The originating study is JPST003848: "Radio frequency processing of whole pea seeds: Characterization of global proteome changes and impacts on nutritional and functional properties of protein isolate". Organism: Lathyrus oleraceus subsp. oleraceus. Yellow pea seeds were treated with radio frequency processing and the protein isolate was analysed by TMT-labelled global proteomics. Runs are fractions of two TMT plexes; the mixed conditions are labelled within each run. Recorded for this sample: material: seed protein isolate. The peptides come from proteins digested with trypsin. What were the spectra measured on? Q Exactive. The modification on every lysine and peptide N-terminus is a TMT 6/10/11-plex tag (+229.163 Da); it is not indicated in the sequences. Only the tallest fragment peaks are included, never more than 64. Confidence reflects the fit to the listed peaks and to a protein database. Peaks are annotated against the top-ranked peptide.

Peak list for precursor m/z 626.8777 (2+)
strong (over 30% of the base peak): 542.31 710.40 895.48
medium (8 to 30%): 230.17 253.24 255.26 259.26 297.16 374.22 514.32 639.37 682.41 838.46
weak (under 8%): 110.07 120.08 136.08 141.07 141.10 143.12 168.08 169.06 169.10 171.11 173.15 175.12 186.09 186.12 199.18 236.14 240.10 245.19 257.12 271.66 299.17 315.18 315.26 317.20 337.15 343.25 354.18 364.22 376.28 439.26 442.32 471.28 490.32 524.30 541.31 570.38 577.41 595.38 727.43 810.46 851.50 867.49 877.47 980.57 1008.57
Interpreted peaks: 245.19 y2 | 317.20 b1 | 374.22 b2 | 471.28 b3 | 542.31 b4 | 639.37 b5 | 710.40 b6 | 838.46 b7 | 895.48 b8 | 1008.57 b9 | 524.30 b4-H2O | 877.47 b8-H2O | 514.32 a4 | 682.41 a6 | 810.46 a7 | 867.49 a8 | 980.57 a9 | 141.10 internal-PA-CO | 143.12 internal-GL-CO | 169.10 internal-PA | 171.11 internal-GL | 186.09 internal-QG | 257.12 internal-AQG | 297.16 internal-PAQ | 299.17 internal-QGL | 354.18 internal-PAQG | 230.17 whole tag
Top candidate: SGPAPAQGLIL
ID confidence: 0.99
Modified residues: only the fixed ones
Monoisotopic mass: 1251.7390 Da
Mass error: +1.5 ppm
Intensity explained: 80%
Bonds covered: 9 of 10
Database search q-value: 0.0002
Order not shown by the fragments: none